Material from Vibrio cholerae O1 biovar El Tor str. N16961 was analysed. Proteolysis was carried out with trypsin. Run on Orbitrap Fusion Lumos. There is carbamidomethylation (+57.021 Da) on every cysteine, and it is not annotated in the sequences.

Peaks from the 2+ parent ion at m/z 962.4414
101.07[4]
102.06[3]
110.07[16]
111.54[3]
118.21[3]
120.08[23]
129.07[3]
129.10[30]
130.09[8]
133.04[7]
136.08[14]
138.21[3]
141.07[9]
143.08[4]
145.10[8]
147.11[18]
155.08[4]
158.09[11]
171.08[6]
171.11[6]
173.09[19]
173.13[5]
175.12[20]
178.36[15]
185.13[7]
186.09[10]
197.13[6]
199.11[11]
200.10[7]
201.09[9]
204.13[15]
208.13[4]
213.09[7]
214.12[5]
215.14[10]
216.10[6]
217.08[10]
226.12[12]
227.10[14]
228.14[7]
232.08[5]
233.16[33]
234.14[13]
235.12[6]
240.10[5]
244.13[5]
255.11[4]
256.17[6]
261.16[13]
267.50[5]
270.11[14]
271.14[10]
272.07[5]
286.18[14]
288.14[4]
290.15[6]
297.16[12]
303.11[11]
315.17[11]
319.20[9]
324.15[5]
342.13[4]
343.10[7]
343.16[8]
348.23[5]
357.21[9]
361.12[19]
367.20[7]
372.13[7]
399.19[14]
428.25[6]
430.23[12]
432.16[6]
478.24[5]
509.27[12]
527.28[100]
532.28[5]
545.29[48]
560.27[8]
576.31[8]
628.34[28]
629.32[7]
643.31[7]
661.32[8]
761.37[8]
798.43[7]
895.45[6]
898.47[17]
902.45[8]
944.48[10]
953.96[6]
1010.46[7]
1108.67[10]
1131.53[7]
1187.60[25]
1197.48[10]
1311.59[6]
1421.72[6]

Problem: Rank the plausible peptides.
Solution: AECAASFPEYGITPPEGK
Estimated probability: 0.99

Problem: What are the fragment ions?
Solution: 147.11: y1, 204.13: y2, 430.23: y4, 527.28: y5, 628.34: y6, 1187.60: y11, 201.09: b2, 361.12: b3, 432.16: b4, 129.10: y1-H2O, 130.09: y1-NH3, 315.17: y3-H2O, 509.27: y5-H2O, 944.48: y9-NH3, 343.10: b3-H2O, 173.09: a2, 303.11: int. CAA, 324.15: int. PPE, 661.32: int. PEYGIT, 102.06: imm(E), 120.08: imm(F), 133.04: imm(C(cam)), 136.08: imm(Y)

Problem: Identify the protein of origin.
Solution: Prepilin leader peptidase/N-methyltransferase (VC_2426, H9L4S3), residues 43 to 60.

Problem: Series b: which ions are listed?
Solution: b2, b3 and b4.

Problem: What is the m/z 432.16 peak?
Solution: m/z 432.16, ion b4, the first 4 residues (AECA), charge 1+.

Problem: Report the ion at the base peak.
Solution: At m/z 527.28 the ion is y5, which denotes the last 5 residues (PPEGK), charge 1+.